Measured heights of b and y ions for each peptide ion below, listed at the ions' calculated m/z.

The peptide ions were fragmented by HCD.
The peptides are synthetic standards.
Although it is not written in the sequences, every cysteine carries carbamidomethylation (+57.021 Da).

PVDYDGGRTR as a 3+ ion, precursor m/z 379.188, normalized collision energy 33
<pre>
273.659,100 <y5++>;
412.704,74 <y7++>;
470.218,61 <y8++>;
519.752,50 <y9++>;
175.119,37 <y1+>;
331.172,11 <y6++>;
276.167,10 <y2+>;
546.311,9 <y5+>;
312.155,7 <b3+>;
661.338,7 <y6+>
</pre>

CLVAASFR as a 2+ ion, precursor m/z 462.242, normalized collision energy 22
<pre>
650.362,100 <y6+>;
551.294,67 <y5+>;
274.122,55 <b2+>;
373.190,28 <b3+>;
480.257,20 <y4+>;
409.219,8 <y3+>;
444.228,6 <b4+>;
763.446,4 <y7+>;
325.685,2 <y6++>;
515.265,2 <b5+>;
175.119,1 <y1+>;
322.187,1 <y2+>
</pre>

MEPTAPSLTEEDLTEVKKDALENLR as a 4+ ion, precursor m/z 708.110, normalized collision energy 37
<pre>
715.410,100 <y6+>;
830.437,97 <y7+>;
958.532,97 <y8+>;
1086.627,86 <y9+>;
175.119,69 <y1+>;
261.090,66 <b2+>;
1002.018,66 <y17++>;
822.452,65 <y14++>;
951.494,57 <y16++>;
886.973,46 <y15++>;
531.289,43 <y4+>;
1150.603,42 <y20++>;
764.938,39 <y13++>;
1314.738,38 <y11+>;
767.404,36 <y20+++>;
644.373,35 <y5+>;
1185.695,35 <y10+>;
402.246,28 <y3+>;
1058.560,24 <y18++>;
1102.076,24 <y19++>;
1415.785,22 <y12+>;
657.872,20 <y11++>;
479.769,13 <y8++>;
530.228,13 <b5+>;
358.208,12 <y6++>;
543.817,12 <y9++>
</pre>